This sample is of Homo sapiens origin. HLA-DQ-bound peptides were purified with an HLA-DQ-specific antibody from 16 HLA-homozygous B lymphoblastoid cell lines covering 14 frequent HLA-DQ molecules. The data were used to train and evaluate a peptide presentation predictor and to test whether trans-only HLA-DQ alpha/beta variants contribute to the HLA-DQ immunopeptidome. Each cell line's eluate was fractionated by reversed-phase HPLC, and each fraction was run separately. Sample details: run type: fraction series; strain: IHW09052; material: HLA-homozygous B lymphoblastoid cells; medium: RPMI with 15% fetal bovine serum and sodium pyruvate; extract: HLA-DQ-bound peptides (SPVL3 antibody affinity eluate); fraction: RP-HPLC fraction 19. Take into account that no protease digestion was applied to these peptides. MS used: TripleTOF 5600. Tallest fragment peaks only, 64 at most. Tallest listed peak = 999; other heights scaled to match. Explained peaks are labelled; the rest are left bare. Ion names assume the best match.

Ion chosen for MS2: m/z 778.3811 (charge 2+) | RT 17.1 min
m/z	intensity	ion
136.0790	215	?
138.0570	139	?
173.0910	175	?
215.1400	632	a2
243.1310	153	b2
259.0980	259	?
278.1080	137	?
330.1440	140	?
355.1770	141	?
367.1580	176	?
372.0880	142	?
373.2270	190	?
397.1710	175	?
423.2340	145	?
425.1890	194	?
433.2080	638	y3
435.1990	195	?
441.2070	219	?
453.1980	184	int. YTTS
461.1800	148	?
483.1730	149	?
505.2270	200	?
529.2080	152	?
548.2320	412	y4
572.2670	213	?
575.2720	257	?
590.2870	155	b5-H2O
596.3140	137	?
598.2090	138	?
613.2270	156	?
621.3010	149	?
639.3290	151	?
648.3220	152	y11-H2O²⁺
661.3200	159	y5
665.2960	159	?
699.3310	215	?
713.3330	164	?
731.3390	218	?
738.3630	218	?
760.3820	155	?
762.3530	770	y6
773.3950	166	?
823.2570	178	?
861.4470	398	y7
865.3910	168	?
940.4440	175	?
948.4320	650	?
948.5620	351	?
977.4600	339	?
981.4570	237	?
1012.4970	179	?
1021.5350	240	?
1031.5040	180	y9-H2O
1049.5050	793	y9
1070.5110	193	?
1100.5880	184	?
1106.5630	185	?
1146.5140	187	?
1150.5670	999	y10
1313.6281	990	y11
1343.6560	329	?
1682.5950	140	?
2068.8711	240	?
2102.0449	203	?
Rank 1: EIYTTSVTLDREE
Assignment confidence: confident
Mods: none
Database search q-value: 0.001
Protein's organism: Homo sapiens
Precursor neutral mass: 1554.748 Da